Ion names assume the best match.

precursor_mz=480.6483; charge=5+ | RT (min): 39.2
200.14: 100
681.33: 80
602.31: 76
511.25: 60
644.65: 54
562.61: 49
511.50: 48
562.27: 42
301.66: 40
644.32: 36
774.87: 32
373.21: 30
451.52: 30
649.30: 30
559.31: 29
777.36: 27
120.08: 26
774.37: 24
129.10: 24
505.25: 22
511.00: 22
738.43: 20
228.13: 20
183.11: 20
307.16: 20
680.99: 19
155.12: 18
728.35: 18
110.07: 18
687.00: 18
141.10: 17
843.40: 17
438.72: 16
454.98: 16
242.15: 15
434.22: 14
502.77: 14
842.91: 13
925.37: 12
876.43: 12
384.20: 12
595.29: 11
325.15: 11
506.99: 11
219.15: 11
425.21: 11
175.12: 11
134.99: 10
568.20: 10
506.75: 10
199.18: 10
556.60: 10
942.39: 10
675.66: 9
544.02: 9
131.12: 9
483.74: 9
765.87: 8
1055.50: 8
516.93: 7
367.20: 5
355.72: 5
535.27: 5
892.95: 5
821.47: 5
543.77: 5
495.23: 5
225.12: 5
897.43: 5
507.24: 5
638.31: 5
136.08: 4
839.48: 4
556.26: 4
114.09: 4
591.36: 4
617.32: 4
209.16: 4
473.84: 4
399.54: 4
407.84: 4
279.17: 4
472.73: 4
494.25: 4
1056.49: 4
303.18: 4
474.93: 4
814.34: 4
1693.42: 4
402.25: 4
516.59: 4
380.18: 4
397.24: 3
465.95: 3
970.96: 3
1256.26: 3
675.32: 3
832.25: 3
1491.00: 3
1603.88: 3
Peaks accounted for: 175.12 [y1], 425.21 [y3], 649.30 [y5], 325.15 [y5++], 777.36 [y6], 876.43 [y7], 438.72 [y7++], 502.77 [y8++], 559.31 [y9++], 373.21 [y9+++], 681.33 [y11++], 774.37 [y13++], 516.59 [y13+++], 842.91 [y14++], 562.27 [y14+++], 595.29 [y15+++], 644.32 [y16+++], 687.00 [y17+++], 228.13 [b2], 380.18 [y6-H2O++], 494.25 [y8-NH3++], 765.87 [y13-NH3++], 511.25 [b9-NH3++], 200.14 [a2], 242.15 [int. IQ], 384.20 [int. FVH], 110.07 [Imm-H], 120.08 [Imm-F], 136.08 [Imm-Y], 562.61 [y14+++ isotope], 644.65 [y16+++ isotope], 774.87 [y13++ isotope]
Suggested sequence: NIIQFVHGEEDLKVQHSSYR (very high)
Formula: C106H163N31O33 | Error: +0.9 ppm | Matched intensity: 53% | Bonds covered: 14 of 19 | Species: Homo sapiens | Observed mass: 2398.205 Da | Residues whose order the peaks leave open: N1-I2, G8-E9, E10-D11, H16-S17, S18-Y19

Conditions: The sample comes from Homo sapiens. The enzyme used for digestion was trypsin. Fragmentation was carried out by HCD.